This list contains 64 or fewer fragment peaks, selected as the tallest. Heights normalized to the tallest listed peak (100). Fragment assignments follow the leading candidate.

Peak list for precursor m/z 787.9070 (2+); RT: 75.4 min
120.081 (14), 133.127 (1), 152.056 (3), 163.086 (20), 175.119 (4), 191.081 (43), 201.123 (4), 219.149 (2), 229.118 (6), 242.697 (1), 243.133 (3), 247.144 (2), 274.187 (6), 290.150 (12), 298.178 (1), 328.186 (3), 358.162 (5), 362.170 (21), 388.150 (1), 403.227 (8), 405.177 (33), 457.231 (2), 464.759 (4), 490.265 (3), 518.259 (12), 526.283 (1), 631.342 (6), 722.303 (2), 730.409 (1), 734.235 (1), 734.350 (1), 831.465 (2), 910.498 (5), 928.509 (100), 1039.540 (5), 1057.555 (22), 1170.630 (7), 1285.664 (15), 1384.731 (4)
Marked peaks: 928.51 (y8), 191.08 (b1), 405.18 (b3), 1057.56 (b9), 163.09 (a1), 1285.66 (y11), 120.08 (immonium F), 290.15 (b2), 518.26 (b4), 403.23 (y3), 1170.63 (y10), 274.19 (y2), 631.34 (y5), 229.12 (int(DL)), 1039.54 (b9-H2O), 910.50 (y8-H2O), 358.16 (int(DLE)), 1384.73 (y12), 175.12 (y1), 464.76 (y8++), 201.12 (int(TV)), 328.19 (int(VDL)), 490.27 (a4), 243.13 (int(LE)), 457.23 (int(VDLE)), 730.41 (y6), 526.28 (int(PTVID)), 298.18 (int(PTV))
Possible sequences:
#1 (carb)-FVDLEPTVIDEVR - 0.99
Mods: carbamylation on the N-terminus
Theoretical neutral mass: 1573.7988 Da
Precursor error: +0.4 ppm
Explained intensity: 90%
Backbone bonds with an ion: 11 of 12
Measured neutral mass: 1573.799 Da
Order not shown by the fragments: P6-T7

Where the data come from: Species sampled: Homo sapiens. Sample conditions: strain: HCA2-hTert; material: primary fibroblasts; genotype: wild type; treatment: heavy SILAC labeling (13C6 Arg, 13C6 Lys); time: 4 days of labeling; medium: SILAC MEM with 15% dialyzed FBS; setting: confluent quiescent culture; fraction: 2. Fragmentation used: HCD.